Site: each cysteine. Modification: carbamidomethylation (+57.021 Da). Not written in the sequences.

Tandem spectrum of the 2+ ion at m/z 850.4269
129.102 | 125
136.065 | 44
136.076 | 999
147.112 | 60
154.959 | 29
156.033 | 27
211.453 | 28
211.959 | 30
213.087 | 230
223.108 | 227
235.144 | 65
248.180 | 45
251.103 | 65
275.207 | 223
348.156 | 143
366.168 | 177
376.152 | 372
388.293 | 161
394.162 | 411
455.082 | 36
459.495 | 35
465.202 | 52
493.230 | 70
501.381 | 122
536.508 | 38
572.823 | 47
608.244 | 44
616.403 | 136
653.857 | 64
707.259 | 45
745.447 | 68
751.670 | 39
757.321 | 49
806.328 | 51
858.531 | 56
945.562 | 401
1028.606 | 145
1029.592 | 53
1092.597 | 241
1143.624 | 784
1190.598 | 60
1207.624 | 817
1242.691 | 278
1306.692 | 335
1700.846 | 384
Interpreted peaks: 129.102 y1-H2O; 136.076 imm(Y); 147.112 y1; 213.087 b2-H2O; 223.108 int. SY-CO; 251.103 int. SY; 275.207 y2; 348.156 int. M[Oxidation]SL; 366.168 a3; 376.152 b3-H2O; 388.293 y3; 394.162 b3; 493.230 b4; 501.381 y4; 616.403 y5; 653.857 y11 2+; 745.447 y6; 858.531 y7; 945.562 y8; 1092.597 y9; 1143.624 y10-CH4SO; 1190.598 y10-NH3; 1207.624 y10; 1242.691 y11-CH4SO; 1306.692 y11
Peptide candidates:
  [Acetyl]-TSYVDM[Oxidation]SLEDIIKK	confident, 99%
Elemental formula: C74H122N16O27S; Matched intensity: 84%; Bond coverage: 11 of 13; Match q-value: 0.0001; From protein: Polymerase delta-interacting protein 3-like (LOC113506096, A0A7E5WV90); Location: 2-15; Species: Trichoplusia ni; Measured neutral mass: 1698.839 Da; Order not shown by the fragments: T1-Y3

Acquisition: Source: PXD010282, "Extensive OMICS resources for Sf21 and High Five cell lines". Organisms in this study: Spodoptera frugiperda and Trichoplusia ni. Experimental condition: strain: High Five; material: cells; extract: tryptic peptides, high pH reversed-phase prefractionated; method: MaxQuant Andromeda peak list, HCD FTMS. Enzymatic digestion was performed using trypsin. Fragments with a clear isotope pattern were recalculated as singly charged ions.